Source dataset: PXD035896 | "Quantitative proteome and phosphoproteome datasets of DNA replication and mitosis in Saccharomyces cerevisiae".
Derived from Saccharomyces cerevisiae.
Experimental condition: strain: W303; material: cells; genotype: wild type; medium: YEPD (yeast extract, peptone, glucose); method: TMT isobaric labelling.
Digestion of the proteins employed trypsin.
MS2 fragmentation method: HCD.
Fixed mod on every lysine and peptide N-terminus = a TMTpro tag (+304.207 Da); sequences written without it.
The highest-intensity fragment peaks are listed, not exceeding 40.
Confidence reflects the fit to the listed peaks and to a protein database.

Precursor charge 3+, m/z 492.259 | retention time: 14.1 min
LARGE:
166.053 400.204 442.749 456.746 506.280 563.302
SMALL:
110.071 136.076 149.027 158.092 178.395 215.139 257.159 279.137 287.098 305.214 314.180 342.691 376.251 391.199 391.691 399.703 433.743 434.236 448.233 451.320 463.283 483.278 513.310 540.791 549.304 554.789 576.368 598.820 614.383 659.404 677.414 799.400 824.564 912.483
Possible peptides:
1. AHNGDLVNAIM[Oxidation]: very strong
Modifications: oxidation on M11
Calculated monoisotopic mass: 1473.7571 Da
Cleavages seen: 10 of 10
From protein: Nascent polypeptide-associated complex subunit alpha (EGD2, P38879)
Residues: 160-170
Measured neutral mass: 1473.755 Da
Fragment assignments: imm H 110.071 | y1 166.053 | y2-CH4SO 215.139 | b2++ 257.159 | y2 279.137 | internal NGD 287.098 | tag ion 305.214 | b3++ 314.180 | b4++ 342.691 | b1 376.251 | b5-H2O++ 391.199 | b5-NH3++ 391.691 | b5++ 400.204 | b6-NH3++ 448.233 | b6++ 456.746 | b7++ 506.280 | b2 513.310 | b8-NH3++ 554.789 | b8++ 563.302 | b9++ 598.820 | b5 799.400 | b6 912.483